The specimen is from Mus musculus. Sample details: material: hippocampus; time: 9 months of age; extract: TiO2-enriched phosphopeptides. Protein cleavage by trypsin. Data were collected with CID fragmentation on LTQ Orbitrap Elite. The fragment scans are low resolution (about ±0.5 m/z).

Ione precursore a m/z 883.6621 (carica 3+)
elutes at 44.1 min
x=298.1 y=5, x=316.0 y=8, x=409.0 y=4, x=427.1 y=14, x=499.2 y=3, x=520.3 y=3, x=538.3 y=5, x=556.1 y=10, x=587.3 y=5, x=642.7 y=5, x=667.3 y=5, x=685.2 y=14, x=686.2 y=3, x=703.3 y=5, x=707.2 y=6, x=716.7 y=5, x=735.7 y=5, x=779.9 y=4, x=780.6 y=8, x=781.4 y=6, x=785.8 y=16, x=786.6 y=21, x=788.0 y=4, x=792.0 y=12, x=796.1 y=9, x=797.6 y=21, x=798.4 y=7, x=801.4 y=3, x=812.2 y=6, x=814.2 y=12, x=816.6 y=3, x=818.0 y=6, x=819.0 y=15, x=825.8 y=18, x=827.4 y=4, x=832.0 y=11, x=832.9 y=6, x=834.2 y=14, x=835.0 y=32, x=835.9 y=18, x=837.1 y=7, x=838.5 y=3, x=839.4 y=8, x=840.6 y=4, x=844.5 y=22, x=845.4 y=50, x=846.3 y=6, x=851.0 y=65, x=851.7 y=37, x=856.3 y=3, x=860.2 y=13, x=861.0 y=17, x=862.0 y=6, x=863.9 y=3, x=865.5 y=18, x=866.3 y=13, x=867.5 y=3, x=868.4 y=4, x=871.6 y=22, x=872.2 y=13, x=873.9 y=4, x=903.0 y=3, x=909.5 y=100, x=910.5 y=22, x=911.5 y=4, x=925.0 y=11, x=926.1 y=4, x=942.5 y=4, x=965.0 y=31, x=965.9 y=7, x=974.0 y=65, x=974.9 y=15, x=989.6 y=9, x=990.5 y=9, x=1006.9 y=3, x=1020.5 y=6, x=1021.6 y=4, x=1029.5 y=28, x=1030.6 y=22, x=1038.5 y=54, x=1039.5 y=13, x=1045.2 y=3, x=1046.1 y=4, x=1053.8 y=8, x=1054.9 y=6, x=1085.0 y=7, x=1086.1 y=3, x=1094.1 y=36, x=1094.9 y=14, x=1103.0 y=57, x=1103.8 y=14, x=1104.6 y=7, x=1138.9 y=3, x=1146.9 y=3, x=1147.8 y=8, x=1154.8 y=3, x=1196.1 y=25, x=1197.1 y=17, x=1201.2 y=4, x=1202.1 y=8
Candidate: EEGEEEEGAEEEEAAKDES(ph)EDTK
How sure: 50%
Next best: EEGEEEEGAEEEEAAKDESEDT(ph)K (prob. 45%)
From protein: Neurofilament light polypeptide (Nefl, P08551); Location: 485-507; Measured neutral mass: 2647.964 Da
Peaks accounted for, taking the likeliest candidate:
- b3-18, 298.1
- b3, 316.0
- b4-18, 427.1
- b5-18, 556.1
- y12-98(2+), 667.3
- b6-18, 685.2
- b6-18 iso1, 686.2
- y14(2+), 845.4
- parent-98(3+), 851.0
- b16(2+), 873.9
- y16(2+), 909.5
- y17-98(2+), 925.0
- y17-18(2+), 965.0
- y17(2+), 974.0
- y18-98(2+), 989.6
- y18-18(2+), 1029.5
- y18(2+), 1038.5
- y19(2+), 1103.0
- y21(2+), 1196.1